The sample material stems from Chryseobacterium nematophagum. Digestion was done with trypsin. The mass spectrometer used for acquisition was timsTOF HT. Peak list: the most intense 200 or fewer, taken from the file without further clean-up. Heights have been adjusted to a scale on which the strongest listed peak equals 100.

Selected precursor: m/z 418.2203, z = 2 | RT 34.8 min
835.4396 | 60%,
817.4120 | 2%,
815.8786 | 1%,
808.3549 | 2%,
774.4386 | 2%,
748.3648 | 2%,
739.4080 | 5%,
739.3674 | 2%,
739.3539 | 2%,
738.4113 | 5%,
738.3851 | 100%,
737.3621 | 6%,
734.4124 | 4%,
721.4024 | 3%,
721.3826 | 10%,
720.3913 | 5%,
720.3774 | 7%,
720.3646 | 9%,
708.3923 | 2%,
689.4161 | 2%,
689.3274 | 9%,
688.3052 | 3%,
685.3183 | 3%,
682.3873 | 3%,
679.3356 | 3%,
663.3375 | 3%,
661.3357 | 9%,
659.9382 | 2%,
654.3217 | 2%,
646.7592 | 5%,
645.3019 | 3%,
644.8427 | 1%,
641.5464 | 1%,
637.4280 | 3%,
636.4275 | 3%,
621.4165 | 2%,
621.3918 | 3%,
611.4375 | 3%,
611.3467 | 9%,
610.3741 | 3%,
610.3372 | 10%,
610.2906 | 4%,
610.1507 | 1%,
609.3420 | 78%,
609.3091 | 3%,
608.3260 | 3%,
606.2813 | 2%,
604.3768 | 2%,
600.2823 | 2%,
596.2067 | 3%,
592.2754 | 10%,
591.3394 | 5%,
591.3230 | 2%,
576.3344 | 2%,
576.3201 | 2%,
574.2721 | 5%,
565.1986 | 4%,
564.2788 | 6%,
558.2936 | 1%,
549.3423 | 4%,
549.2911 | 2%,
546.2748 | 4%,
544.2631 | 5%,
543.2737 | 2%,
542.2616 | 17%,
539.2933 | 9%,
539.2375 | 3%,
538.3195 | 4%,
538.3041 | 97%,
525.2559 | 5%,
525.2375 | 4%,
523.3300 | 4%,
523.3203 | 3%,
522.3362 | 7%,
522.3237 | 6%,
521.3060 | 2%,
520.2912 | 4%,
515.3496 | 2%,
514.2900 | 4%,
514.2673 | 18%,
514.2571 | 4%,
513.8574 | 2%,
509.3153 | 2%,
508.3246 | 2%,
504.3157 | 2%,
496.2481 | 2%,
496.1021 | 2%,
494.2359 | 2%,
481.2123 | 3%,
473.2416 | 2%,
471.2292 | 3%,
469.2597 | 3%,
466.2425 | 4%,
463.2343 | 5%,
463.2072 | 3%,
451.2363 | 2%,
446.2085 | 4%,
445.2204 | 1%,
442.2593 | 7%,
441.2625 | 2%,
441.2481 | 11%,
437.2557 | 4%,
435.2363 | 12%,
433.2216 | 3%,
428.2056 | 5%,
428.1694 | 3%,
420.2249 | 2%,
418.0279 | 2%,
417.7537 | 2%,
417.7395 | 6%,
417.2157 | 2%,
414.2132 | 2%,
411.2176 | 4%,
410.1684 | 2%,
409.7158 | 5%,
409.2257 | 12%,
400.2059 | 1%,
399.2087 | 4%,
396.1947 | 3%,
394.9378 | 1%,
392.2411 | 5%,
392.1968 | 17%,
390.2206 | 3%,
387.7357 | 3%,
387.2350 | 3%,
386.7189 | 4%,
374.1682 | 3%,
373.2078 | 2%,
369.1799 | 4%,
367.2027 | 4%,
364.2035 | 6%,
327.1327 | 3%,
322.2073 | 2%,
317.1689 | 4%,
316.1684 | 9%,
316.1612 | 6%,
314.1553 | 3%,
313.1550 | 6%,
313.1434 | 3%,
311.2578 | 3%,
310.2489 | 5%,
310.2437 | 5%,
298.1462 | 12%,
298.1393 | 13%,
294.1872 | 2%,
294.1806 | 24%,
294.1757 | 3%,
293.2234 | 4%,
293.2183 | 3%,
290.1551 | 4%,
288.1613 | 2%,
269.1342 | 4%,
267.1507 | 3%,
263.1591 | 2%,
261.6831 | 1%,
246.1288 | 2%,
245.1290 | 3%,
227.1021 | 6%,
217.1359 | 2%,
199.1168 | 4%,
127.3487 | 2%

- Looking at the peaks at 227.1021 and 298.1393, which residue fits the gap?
  The interval measures 71.0372 and matches alanine (A), residue mass 71.0371.

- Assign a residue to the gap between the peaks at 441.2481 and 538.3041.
  Here the gap is 97.0560, a match for proline (P) with its residue mass of 97.0528.

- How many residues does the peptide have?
  Its length is 7 residues.

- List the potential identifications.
  PEAPFFK
Conf.: 99%

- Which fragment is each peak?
  227.1021 is b2 | 245.1290 is int(PF) | 294.1806 is y2 | 298.1393 is b3 | 392.1968 is int(PFF) | 441.2481 is y3 | 463.2343 is int(APFF) | 514.2673 is a5 | 520.2912 is y4-H2O | 538.3041 is y4 | 542.2616 is b5 | 609.3420 is y5 | 661.3357 is a6 | 689.3274 is b6 | 720.3774 is y6-H2O | 738.3851 is y6 | 835.4396 is prec